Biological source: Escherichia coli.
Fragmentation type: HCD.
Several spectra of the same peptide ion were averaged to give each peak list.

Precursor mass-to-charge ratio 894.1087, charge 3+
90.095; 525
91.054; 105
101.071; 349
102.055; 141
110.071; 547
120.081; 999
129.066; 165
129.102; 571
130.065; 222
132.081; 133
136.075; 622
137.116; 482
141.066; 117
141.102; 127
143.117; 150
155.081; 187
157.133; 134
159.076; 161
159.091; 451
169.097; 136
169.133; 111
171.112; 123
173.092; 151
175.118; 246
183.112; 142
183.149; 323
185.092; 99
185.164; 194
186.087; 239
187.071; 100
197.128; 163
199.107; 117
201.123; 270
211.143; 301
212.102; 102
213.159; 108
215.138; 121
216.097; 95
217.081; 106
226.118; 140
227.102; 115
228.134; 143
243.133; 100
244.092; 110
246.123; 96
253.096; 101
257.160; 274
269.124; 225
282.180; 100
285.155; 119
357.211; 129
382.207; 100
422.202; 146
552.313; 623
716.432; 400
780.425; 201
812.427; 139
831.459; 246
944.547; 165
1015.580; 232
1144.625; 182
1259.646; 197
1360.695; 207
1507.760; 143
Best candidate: TALAQYR[Label:13C(6)15N(4)]ELAAFSQFASDLDDATR[Label:13C(6)15N(4)]
Match probability: 60%
Fragment annotation:
90.095; 525 (unassigned)
91.054; 105 (unassigned)
101.071; 349 (imm(Q))
102.055; 141 (imm(E))
110.071; 547 (unassigned)
120.081; 999 (imm(F))
129.066; 165 (unassigned)
129.102; 571 (unassigned)
130.065; 222 (unassigned)
132.081; 133 (unassigned)
136.075; 622 (imm(Y))
137.116; 482 (unassigned)
141.066; 117 (unassigned)
141.102; 127 (unassigned)
143.117; 150 (unassigned)
155.081; 187 (b2-H2O+)
157.133; 134 (unassigned)
159.076; 161 (unassigned)
159.091; 451 (unassigned)
169.097; 136 (unassigned)
169.133; 111 (unassigned)
171.112; 123 (unassigned)
173.092; 151 (b2+)
175.118; 246 (unassigned)
183.112; 142 (unassigned)
183.149; 323 (unassigned)
185.092; 99 (unassigned)
185.164; 194 (unassigned)
186.087; 239 (unassigned)
187.071; 100 (unassigned)
197.128; 163 (unassigned)
199.107; 117 (unassigned)
201.123; 270 (unassigned)
211.143; 301 (unassigned)
212.102; 102 (unassigned)
213.159; 108 (unassigned)
215.138; 121 (unassigned)
216.097; 95 (unassigned)
217.081; 106 (unassigned)
226.118; 140 (unassigned)
227.102; 115 (unassigned)
228.134; 143 (unassigned)
243.133; 100 (unassigned)
244.092; 110 (unassigned)
246.123; 96 (unassigned)
253.096; 101 (unassigned)
257.160; 274 (unassigned)
269.124; 225 (unassigned)
282.180; 100 (unassigned)
285.155; 119 (unassigned)
357.211; 129 (b4+)
382.207; 100 (unassigned)
422.202; 146 (unassigned)
552.313; 623 (unassigned)
716.432; 400 (unassigned)
780.425; 201 (unassigned)
812.427; 139 (unassigned)
831.459; 246 (unassigned)
944.547; 165 (unassigned)
1015.580; 232 (unassigned)
1144.625; 182 (unassigned)
1259.646; 197 (unassigned)
1360.695; 207 (unassigned)
1507.760; 143 (unassigned)